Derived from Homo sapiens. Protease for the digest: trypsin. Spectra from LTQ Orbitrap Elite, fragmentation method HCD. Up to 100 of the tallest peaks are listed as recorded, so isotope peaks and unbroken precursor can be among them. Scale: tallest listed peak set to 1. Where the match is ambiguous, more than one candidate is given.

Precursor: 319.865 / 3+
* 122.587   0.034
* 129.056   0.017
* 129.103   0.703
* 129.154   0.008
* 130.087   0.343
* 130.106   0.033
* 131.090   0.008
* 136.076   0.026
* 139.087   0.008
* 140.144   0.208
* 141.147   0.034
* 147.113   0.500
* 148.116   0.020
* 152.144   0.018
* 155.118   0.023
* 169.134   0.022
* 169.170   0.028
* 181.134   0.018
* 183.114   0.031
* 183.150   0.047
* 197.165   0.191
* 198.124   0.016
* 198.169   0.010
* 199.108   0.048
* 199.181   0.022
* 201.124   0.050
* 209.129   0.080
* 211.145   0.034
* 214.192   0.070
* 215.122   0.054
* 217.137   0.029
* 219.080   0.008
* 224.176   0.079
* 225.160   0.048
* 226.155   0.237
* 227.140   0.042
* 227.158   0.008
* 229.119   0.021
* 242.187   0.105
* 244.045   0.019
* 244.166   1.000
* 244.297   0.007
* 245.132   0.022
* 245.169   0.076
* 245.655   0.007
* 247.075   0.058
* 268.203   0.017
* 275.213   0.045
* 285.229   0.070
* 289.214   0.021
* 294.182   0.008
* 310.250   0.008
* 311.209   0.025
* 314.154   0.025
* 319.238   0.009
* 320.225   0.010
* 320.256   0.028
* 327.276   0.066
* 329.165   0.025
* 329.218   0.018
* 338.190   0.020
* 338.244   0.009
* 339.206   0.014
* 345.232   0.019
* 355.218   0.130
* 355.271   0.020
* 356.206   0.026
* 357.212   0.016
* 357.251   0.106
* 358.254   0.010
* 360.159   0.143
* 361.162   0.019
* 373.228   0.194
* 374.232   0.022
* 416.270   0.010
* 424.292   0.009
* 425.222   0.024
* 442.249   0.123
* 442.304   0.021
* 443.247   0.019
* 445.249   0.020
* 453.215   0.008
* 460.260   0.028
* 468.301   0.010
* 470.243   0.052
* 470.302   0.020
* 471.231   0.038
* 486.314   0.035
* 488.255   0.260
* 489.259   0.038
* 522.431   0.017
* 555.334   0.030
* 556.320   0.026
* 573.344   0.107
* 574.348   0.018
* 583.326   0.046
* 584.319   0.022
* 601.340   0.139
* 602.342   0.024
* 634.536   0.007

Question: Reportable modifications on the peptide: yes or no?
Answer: Nope.

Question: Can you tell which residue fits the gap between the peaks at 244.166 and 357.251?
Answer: A difference of 113.085 is observed; it matches leucine or isoleucine (L/I), residue mass 113.084.

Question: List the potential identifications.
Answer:
1. KLMDLLPK (99%)

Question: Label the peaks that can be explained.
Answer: 122.587 = y2(2+) | 129.103 = y1-H2O | 130.087 = y1-NH3 | 130.106 = y1-H2O+i | 131.090 = y1-NH3+i | 147.113 = y1 | 148.116 = y1+i | 183.150 = internal LP-CO | 201.124 = internal DL-CO | 211.145 = internal LP | 214.192 = a2 | 217.137 = internal LM-CO | 219.080 = internal MD-CO | 224.176 = b2-H2O | 225.160 = b2-NH3 | 226.155 = y2-H2O | 227.140 = y2-NH3 | 227.158 = y2-H2O+i | 229.119 = internal DL | 242.187 = b2 | 244.166 = y2 | 245.132 = internal LM | 245.169 = y2+i | 247.075 = internal MD | 345.232 = a3 | 355.218 = b3-H2O | 357.251 = y3 | 358.254 = y3+i | 360.159 = internal LMD | 361.162 = internal LMD+i | 373.228 = b3 | 374.232 = b3+i | 460.260 = a4 | 470.243 = b4-H2O | 471.231 = b4-NH3 | 488.255 = b4 | 489.259 = b4+i | 573.344 = a5 | 574.348 = a5+i | 583.326 = b5-H2O | 584.319 = b5-NH3 | 601.340 = b5 | 602.342 = b5+i

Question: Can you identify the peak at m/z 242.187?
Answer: mz=242.187; ion=b2; description=the first 2 residues (KL), charge 1+